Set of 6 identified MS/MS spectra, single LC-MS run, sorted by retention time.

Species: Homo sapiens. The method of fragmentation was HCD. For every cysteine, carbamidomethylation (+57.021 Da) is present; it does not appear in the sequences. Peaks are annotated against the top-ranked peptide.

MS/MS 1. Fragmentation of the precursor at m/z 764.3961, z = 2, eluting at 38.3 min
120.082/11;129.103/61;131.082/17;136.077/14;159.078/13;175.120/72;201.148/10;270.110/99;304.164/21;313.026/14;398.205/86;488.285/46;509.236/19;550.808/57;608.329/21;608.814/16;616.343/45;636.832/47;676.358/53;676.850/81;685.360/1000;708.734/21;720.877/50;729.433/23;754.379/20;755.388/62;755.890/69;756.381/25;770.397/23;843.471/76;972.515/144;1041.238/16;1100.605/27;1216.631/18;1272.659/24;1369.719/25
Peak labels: 175.120 (y_1 +R), 304.164 (y_2 +E), 488.285 (y_4 +AL), 616.343 (y_5 +Q), 729.433 (y_6 +L), 843.471 (y_7 +N), 972.515 (y_8 +E), 1100.605 (y_9 +K), 550.808 (y_9++), 608.329 (y_10++ +D), 1272.659 (y_11 +G), 636.832 (y_11++), 1369.719 (y_12 +P), 685.360 (y_12++), 720.877 (y_13++ +A), 159.078 (b_2 +SA), 676.358 (y_12-H2O++), 676.850 (y_12-NH3++), 131.082 (a_2), 755.388 (parent-H2O++), 755.890 (parent-NH3++), 270.110 (internal-PGD), 398.205 (internal-PGDK)
Plausible peptides:
1. SAPGDKENLQALER	99%
Calculated mass: 1526.7689 Da; From protein: V-type proton ATPase subunit C 2 (ATP6V1C2, Q8NEY4); Residues: 8-21; Precursor neutral mass: 1526.778 Da

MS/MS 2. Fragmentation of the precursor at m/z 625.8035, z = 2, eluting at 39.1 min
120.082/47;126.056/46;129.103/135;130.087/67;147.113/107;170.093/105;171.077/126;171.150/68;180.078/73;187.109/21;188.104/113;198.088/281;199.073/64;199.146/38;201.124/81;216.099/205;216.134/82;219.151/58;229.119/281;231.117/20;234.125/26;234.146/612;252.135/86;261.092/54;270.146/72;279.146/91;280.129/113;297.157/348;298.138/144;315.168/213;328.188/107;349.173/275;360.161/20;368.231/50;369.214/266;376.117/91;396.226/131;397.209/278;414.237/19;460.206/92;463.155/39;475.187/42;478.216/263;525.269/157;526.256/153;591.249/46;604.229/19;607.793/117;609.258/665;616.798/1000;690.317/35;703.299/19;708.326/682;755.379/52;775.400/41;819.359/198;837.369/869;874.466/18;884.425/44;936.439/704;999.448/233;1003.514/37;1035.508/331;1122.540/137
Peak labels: 147.113 (y_1 +K), 234.146 (y_2 +S), 349.173 (y_3 +D), 478.216 (y_4 +E), 609.258 (y_5 +M), 708.326 (y_6 +V), 837.369 (y_7 +E), 936.439 (y_8 +V), 1035.508 (y_9 +V), 1122.540 (y_10 +S), 216.099 (b_2 +QS), 315.168 (b_3 +V), 414.237 (b_4 +V), 129.103 (y_1-H2O), 130.087 (y_1-NH3), 216.134 (y_2-H2O), 460.206 (y_4-H2O), 591.249 (y_5-H2O), 690.317 (y_6-H2O), 819.359 (y_7-H2O), 198.088 (b_2-H2O), 199.073 (b_2-NH3), 297.157 (b_3-H2O), 298.138 (b_3-NH3), 396.226 (b_4-H2O), 397.209 (b_4-NH3), 525.269 (b_5-H2O), 526.256 (b_5-NH3), 755.379 (b_7-H2O), 884.425 (b_8-H2O), 999.448 (b_9-H2O), 188.104 (a_2), 616.798 (parent-H2O++), 171.150 (internal-VV-CO), 187.109 (internal-SV), 199.146 (internal-VV), 201.124 (internal-VE-CO), 229.119 (internal-VE), 231.117 (internal-VM), 261.092 (internal-ME), 328.188 (internal-VVE), 360.161 (internal-EVM), 376.117 (internal-MED), 463.155 (internal-MEDS), 475.187 (internal-VMED)
Plausible peptides:
1. QSVVEVMEDSK	99%
Calculated mass: 1249.5860 Da; From protein: V-type proton ATPase subunit C 2 (ATP6V1C2, Q8NEY4); Residues: 73-83; Precursor neutral mass: 1249.592 Da

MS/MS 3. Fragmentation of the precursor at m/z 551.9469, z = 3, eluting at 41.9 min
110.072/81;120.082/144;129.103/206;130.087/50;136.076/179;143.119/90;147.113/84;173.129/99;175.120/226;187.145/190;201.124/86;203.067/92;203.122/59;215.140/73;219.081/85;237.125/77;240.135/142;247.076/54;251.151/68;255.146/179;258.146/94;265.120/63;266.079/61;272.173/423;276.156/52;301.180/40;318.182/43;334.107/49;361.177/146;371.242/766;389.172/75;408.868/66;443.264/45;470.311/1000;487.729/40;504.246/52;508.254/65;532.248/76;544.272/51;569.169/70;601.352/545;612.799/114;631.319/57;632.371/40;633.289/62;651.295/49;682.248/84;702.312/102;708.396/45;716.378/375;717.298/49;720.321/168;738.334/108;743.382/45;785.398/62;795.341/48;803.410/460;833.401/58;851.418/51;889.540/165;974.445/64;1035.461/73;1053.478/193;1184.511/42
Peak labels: 175.120 (y_1 +R), 272.173 (y_2 +P), 371.242 (y_3 +V), 470.311 (y_4 +V), 601.352 (y_5 +M), 301.180 (y_5++), 716.378 (y_6 +D), 803.410 (y_7 +S), 258.146 (b_2 +Q(deam)K), 651.295 (b_5 +TYE), 738.334 (b_6 +S), 851.418 (b_7 +L), 1053.478 (b_9 +SD), 1184.511 (b_10 +M), 255.146 (y_2-NH3), 785.398 (y_7-H2O), 240.135 (b_2-H2O), 504.246 (b_4-H2O), 633.289 (b_5-H2O), 720.321 (b_6-H2O), 833.401 (b_7-H2O), 1035.461 (b_9-H2O), 173.129 (internal-SL-CO), 201.124 (internal-SL), 203.067 (internal-SD), 219.081 (internal-DM-CO), 237.125 (internal-TY-CO), 247.076 (internal-DM), 265.120 (internal-TY), 334.107 (internal-SDM), 136.076 (immonium Y)
Plausible peptides:
1. Q(deam)KTYESLSDMVVPR	99%
Calculated mass: 1652.8080 Da; From protein: V-type proton ATPase subunit C 2 (ATP6V1C2, Q8NEY4); Residues: 197-210; Precursor neutral mass: 1652.819 Da

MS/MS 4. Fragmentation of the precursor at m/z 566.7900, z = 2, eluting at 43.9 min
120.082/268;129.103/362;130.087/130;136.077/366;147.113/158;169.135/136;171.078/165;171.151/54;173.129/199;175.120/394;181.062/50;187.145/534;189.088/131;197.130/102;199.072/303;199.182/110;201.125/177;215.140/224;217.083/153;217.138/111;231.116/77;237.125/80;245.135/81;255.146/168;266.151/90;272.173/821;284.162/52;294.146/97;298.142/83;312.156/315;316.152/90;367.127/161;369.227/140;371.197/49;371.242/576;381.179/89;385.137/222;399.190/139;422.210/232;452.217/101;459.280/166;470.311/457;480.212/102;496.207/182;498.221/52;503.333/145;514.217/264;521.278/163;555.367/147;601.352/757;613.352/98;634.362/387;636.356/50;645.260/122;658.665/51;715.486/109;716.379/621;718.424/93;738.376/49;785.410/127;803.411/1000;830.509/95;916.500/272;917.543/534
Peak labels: 175.120 (y_1 +R), 272.173 (y_2 +P), 371.242 (y_3 +V), 470.311 (y_4 +V), 601.352 (y_5 +M), 716.379 (y_6 +D), 803.411 (y_7 +S), 916.500 (y_8 +L), 217.083 (b_2 +ES), 255.146 (y_2-NH3), 199.072 (b_2-H2O), 312.156 (b_3-H2O), 399.190 (b_4-H2O), 514.217 (b_5-H2O), 645.260 (b_6-H2O), 189.088 (a_2), 169.135 (internal-VP-CO), 173.129 (internal-SL-CO), 197.130 (internal-VP), 201.125 (internal-SL), 231.116 (internal-MV), 298.142 (internal-LSD-H2O), 316.152 (internal-LSD)
Plausible peptides:
1. ESLSDMVVPR	99%
Calculated mass: 1131.5594 Da; From protein: V-type proton ATPase subunit C 2 (ATP6V1C2, Q8NEY4); Residues: 201-210; Precursor neutral mass: 1131.565 Da

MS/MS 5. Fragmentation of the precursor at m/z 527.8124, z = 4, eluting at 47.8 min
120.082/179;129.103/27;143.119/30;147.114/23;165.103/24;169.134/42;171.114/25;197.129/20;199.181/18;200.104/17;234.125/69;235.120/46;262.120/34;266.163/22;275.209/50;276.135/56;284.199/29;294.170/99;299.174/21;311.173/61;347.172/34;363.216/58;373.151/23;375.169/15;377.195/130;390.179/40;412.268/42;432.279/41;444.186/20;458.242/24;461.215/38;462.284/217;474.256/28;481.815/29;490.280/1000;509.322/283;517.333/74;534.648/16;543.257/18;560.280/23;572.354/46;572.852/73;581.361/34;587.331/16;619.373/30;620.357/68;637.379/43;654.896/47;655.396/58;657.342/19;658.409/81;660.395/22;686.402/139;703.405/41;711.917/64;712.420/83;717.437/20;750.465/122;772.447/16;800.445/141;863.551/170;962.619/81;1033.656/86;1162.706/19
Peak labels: 147.114 (y_1 +K), 275.209 (y_2 +K), 412.268 (y_3 +H), 509.322 (y_4 +P), 637.379 (y_5 +Q), 750.465 (y_6 +L), 863.551 (y_7 +L), 432.279 (y_7++), 962.619 (y_8 +V), 481.815 (y_8++), 1033.656 (y_9 +A), 517.333 (y_9++), 581.361 (y_10++ +Q), 654.896 (y_11++ +F), 711.917 (y_12++ +N), 377.195 (b_3 +RYG), 490.280 (b_4 +L), 587.331 (b_5 +P), 294.170 (b_5++), 686.402 (b_6 +V), 800.445 (b_7 +N), 474.256 (b_8++ +F), 129.103 (y_1-H2O), 620.357 (y_5-NH3), 572.852 (y_10-NH3++), 703.405 (y_12-NH3++), 462.284 (a_4), 658.409 (a_6), 772.447 (a_7), 143.119 (internal-GL-CO), 169.134 (internal-PV-CO), 171.114 (internal-GL), 197.129 (internal-PV), 200.104 (internal-QA), 234.125 (internal-NF-CO), 235.120 (internal-PH), 262.120 (internal-NF), 266.163 (internal-HK), 276.135 (internal-FQ), 284.199 (internal-AVL), 299.174 (internal-QAV), 311.173 (internal-PVN), 347.172 (internal-FQA), 363.216 (internal-PHK), 390.179 (internal-NFQ), 458.242 (internal-PVNF), 461.215 (internal-NFQA), 657.342 (internal-PVNFQA), 120.082 (immonium F), 655.396 (y_11++ M+1), 712.420 (y_12++ M+1)
Plausible peptides:
1. RYGLPVNFQAVLLQPHKK	99%
Calculated mass: 2107.2055 Da; From protein: V-type proton ATPase subunit C 2 (ATP6V1C2, Q8NEY4); Residues: 354-371; Precursor neutral mass: 2107.220 Da

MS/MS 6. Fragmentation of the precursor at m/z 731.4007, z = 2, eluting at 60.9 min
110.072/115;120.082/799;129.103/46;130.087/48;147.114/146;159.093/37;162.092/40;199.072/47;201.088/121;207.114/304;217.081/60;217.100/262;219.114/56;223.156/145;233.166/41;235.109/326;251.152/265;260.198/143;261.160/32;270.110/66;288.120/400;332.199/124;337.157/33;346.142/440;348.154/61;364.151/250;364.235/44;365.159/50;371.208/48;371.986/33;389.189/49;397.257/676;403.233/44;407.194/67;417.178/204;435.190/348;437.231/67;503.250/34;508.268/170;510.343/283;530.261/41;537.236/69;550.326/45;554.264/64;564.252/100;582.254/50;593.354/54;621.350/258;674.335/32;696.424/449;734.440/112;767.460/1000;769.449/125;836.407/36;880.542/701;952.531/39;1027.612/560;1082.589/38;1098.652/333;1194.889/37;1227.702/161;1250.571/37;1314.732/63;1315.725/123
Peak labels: 147.114 (y_1 +K), 260.198 (y_2 +I), 397.257 (y_3 +H), 510.343 (y_4 +I), 696.424 (y_5 +W), 767.460 (y_6 +A), 880.542 (y_7 +I), 1027.612 (y_8 +F), 1098.652 (y_9 +A), 1227.702 (y_10 +E), 1314.732 (y_11 +S), 235.109 (b_2 +FS), 364.151 (b_3 +E), 435.190 (b_4 +A), 582.254 (b_5 +F), 129.103 (y_1-H2O), 130.087 (y_1-NH3), 217.100 (b_2-H2O), 346.142 (b_3-H2O), 417.178 (b_4-H2O), 564.252 (b_5-H2O), 207.114 (a_2), 407.194 (a_4), 554.264 (a_5), 199.072 (internal-SE-H2O), 201.088 (internal-EA), 217.081 (internal-SE), 219.114 (internal-AF), 223.156 (internal-IH-CO), 233.166 (internal-FI-CO), 251.152 (internal-IH), 261.160 (internal-FI), 270.110 (internal-SEA-H2O), 288.120 (internal-SEA), 332.199 (internal-AFI), 364.235 (internal-IHI), 371.208 (internal-IAW), 403.233 (internal-AFIA), 437.231 (internal-WIH), 508.268 (internal-AWIH), 110.072 (immonium H), 120.082 (immonium F), 159.093 (immonium W)
Plausible peptides:
1. FSEAFIAWIHIK	99%
Calculated mass: 1460.7816 Da; From protein: V-type proton ATPase subunit C 2 (ATP6V1C2, Q8NEY4); Residues: 332-343; Precursor neutral mass: 1460.787 Da